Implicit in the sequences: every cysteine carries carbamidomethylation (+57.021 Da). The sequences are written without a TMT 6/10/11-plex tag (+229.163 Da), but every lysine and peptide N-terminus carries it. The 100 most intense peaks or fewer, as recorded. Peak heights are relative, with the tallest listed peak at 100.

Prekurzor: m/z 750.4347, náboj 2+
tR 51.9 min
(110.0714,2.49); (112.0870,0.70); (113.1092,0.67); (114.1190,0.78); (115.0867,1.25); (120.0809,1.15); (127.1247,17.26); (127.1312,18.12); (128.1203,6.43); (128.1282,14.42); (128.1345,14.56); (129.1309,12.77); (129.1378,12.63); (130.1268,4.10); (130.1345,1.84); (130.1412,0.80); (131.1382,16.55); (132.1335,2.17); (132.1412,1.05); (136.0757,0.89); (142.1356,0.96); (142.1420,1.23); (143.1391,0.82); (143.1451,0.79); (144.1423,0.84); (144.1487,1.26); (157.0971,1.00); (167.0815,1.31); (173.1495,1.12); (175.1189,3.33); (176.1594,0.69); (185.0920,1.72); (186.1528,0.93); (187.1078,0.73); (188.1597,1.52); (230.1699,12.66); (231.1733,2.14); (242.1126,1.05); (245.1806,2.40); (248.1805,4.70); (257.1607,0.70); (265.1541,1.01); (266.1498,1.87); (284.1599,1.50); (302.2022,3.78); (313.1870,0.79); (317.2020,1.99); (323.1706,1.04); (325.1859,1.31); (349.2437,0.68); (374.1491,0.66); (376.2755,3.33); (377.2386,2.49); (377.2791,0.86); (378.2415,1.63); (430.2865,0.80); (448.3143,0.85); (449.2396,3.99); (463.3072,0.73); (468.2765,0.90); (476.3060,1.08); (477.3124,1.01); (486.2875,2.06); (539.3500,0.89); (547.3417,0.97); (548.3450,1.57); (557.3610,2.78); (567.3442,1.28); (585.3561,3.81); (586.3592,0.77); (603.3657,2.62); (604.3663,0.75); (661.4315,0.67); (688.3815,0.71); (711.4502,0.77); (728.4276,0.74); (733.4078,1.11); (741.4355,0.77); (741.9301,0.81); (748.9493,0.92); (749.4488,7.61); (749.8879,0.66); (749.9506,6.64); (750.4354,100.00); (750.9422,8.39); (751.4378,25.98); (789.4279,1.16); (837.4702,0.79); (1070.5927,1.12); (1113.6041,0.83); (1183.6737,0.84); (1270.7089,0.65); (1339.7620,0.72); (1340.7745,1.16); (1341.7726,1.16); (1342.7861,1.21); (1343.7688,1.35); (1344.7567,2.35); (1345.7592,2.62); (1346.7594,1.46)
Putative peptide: SLGSNTPINIVR 0.90
Modified residues: only the fixed ones
Intensity explained: 63%
Bonds covered: 6 of 11
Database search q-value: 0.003
Ions assigned:
112.0870  immonium R-NH3
127.1247  tag reporter
127.1312  tag reporter
128.1282  tag reporter
128.1345  tag reporter
129.1309  tag reporter
129.1378  tag reporter
130.1345  tag reporter
130.1412  tag reporter
131.1382  tag reporter
132.1412  tag reporter 13C
175.1189  y1
230.1699  tag ion
231.1733  tag ion 13C
257.1607  y2-NH3
317.2020  b1
430.2865  b2
688.3815  b5
711.4502  y6
741.4355  precursor-H2O^2
741.9301  precursor-NH3^2
750.4354  precursor^2
750.9422  precursor^2 13C
789.4279  b6
1070.5927  y10
1113.6041  b9
1183.6737  y11

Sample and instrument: Protease used: trypsin. Acquisition: HCD on Q Exactive.